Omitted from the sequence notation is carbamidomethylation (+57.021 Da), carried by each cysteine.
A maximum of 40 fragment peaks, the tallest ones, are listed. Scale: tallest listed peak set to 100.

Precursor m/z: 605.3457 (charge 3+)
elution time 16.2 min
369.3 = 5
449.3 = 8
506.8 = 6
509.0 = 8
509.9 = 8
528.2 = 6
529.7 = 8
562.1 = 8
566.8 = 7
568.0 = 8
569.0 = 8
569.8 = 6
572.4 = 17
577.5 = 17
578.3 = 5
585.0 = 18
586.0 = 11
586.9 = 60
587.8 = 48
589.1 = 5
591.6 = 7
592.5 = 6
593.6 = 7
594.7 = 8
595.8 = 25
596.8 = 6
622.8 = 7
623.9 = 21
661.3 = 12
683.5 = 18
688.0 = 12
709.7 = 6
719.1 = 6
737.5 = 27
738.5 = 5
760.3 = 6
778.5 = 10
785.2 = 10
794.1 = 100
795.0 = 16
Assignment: VKLVKPHDHVVCVQR
Confidence: confident, 99%
Modifications: only the fixed ones
Precursor error: +0.4 ppm
Backbone bonds with an ion: 10 of 14
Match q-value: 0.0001
Taxon: Chlamydomonas reinhardtii
Stretches of unproven order: P6-H7, C12-R15
Annotation:
369.3 = 5 "?"
449.3 = 8 "y7(2+)"
506.8 = 6 "y8(2+)"
509.0 = 8 "?"
509.9 = 8 "?"
528.2 = 6 "?"
529.7 = 8 "?"
562.1 = 8 "y4"
566.8 = 7 "?"
568.0 = 8 "?"
569.0 = 8 "?"
569.8 = 6 "?"
572.4 = 17 "y14(3+)"
577.5 = 17 "b10(2+)"
578.3 = 5 "?"
585.0 = 18 "?"
586.0 = 11 "?"
586.9 = 60 "?"
587.8 = 48 "?"
589.1 = 5 "?"
591.6 = 7 "?"
592.5 = 6 "?"
593.6 = 7 "?"
594.7 = 8 "?"
595.8 = 25 "?"
596.8 = 6 "?"
622.8 = 7 "?"
623.9 = 21 "y10(2+)"
661.3 = 12 "y5"
683.5 = 18 "?"
688.0 = 12 "y11(2+)"
709.7 = 6 "?"
719.1 = 6 "?"
737.5 = 27 "y12(2+)"
738.5 = 5 "?"
760.3 = 6 "y6"
778.5 = 10 "?"
785.2 = 10 "?"
794.1 = 100 "y13(2+)"
795.0 = 16 "?"

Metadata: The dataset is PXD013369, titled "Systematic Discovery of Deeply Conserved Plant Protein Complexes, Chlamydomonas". The sample was obtained from Chlamydomonas reinhardtii. The digestion used trypsin. Fragmentation by CID. Fragment tolerance: 0.5 m/z.